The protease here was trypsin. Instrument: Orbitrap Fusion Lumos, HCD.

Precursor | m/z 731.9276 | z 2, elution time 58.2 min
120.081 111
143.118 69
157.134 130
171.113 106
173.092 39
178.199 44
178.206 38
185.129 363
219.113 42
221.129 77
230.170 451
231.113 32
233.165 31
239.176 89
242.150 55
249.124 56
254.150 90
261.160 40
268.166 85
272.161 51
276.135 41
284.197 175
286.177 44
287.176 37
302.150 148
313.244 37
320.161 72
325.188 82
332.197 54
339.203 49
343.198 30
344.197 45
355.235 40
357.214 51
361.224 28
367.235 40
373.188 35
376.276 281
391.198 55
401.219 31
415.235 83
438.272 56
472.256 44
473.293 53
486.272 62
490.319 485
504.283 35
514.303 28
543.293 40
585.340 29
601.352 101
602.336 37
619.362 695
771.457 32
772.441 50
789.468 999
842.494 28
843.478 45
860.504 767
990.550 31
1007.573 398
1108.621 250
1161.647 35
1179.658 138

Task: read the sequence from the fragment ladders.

The uncharged mass of the precursor at m/z 731.9276 (2+) is 1461.841 Da.

y series, read from the C-terminus, beginning at water plus a proton (19.018):
y1 376.276: +357.258 = K(+229.16)
y2 490.319: +114.043 = N
y3 619.362: +129.043 = E
y5 789.468: +170.106 = a gap that may be A + V, or G + L/I (this step gives no order)
y6 860.504: +71.036 = A
y7 1007.573: +147.069 = F
y8 1108.621: +101.048 = T
y9 1179.658: +71.037 = A
The whole peptide (MH+) lies 283.19 above the last y ion, matching residues left unassigned

Here is the b series, read from the N-terminus and starting from a proton (1.007):
b2 185.129: +184.122 = a gap that may be A + L/I (this step gives no order)
b3 284.197: +99.068 = V
b4 355.235: +71.038 = A

From these steps alone: [184.122]VATFA[170.106]ENK(tmt).

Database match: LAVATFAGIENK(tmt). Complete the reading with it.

184.122: LA, 184.121 by calculation
170.106: GI, 170.106 by calculation
Calculated mass 1461.839 Da; observed 1461.841 Da.

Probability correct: 99%
Identified fragments: 376.276 y1 | 490.319 y2 | 619.362 y3 | 789.468 y5 | 860.504 y6 | 1007.573 y7 | 1108.621 y8 | 1179.658 y9 | 185.129 b2 | 284.197 b3 | 355.235 b4 | 473.293 y2-17 | 601.352 y3-18 | 602.336 y3-17 | 771.457 y5-18 | 772.441 y5-17 | 842.494 y6-18 | 843.478 y6-17 | 990.550 y7-17 | 1161.647 y9-18 | 438.272 b5-18 | 585.340 b6-18 | 157.134 a2 | 143.118 int AV-28 | 171.113 int AV | 173.092 int AT | 219.113 int FA | 221.129 int TF-28 | 231.113 int TF-18 | 242.150 int AVA | 249.124 int TF | 254.150 int VAT-18 | 272.161 int VAT | 276.135 int FAG | 302.150 int ATF-18 | 320.161 int ATF | 343.198 int AVAT | 391.198 int ATFA | 120.081 imm F | 230.170 cleaved tag